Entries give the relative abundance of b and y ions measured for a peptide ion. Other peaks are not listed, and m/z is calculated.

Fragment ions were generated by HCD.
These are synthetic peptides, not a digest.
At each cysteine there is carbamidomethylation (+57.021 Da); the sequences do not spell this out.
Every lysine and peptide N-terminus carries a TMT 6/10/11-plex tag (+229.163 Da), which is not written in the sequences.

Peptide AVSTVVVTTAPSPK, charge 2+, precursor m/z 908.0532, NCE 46
885.561 [10] = b7
829.498 [3] = y6
786.492 [41] = b6
728.450 [5] = y5
687.424 [74] = b5
657.413 [26] = y4
588.355 [89] = b4
560.361 [40] = y3
487.308 [65] = b3
473.328 [98] = y2
400.276 [65] = b2
376.276 [30] = y1
301.207 [100] = b1

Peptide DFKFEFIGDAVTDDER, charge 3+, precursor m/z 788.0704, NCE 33
1513.681 [6] = y13
1366.612 [3] = y12
1272.703 [2] = b6
1237.570 [13] = y11
1125.635 [6] = b5
1094.546 [12] = b15^2
1090.501 [12] = y10
1030.025 [37] = b14^2
1009.507 [17] = y15^2
977.417 [35] = y9
972.511 [14] = b13^2
935.973 [5] = y14^2
920.396 [3] = y8
914.998 [3] = b12^2
864.474 [21] = b11^2
814.940 [46] = b10^2
805.369 [41] = y7
779.421 [100] = b9^2
734.332 [7] = y6
721.908 [13] = b8^2
693.397 [32] = b7^2
636.855 [66] = b6^2
635.263 [9] = y5
563.321 [65] = b5^2
498.800 [12] = b4^2
492.266 [2] = b2
425.265 [9] = b3^2
419.188 [26] = y3
345.197 [19] = b1
304.162 [95] = y2
175.119 [33] = y1

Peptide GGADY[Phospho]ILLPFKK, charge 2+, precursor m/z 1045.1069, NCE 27
1713.938 [6] = b11
1559.937 [12] = y8
1316.907 [4] = y7
1203.823 [10] = y6
1112.559 [81] = b8
1090.739 [20] = y5
999.475 [25] = b7
977.655 [100] = y4
902.015 [4] = y11^2
886.391 [11] = b6
857.473 [9] = b11^2
780.472 [6] = y8^2
773.307 [7] = b5
733.534 [5] = y2
530.277 [36] = b4
415.250 [4] = b3
376.276 [16] = y1
344.213 [4] = b2

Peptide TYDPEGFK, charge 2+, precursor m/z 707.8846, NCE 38
1084.551 [4] = y7
1039.493 [2] = b7
921.488 [4] = y6
892.425 [3] = b6
835.404 [5] = b5
806.461 [90] = y5
709.408 [4] = y4
609.308 [100] = b3
580.366 [20] = y3
523.344 [4] = y2
494.281 [9] = b2
403.734 [1] = y5^2
376.276 [15] = y1
331.218 [19] = b1

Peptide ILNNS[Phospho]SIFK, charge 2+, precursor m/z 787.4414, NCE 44
723.460 [16] = y4
684.424 [15] = b4
636.428 [9] = y3
570.381 [28] = b3
523.344 [55] = y2
456.338 [37] = b2
376.276 [81] = y1
343.254 [100] = b1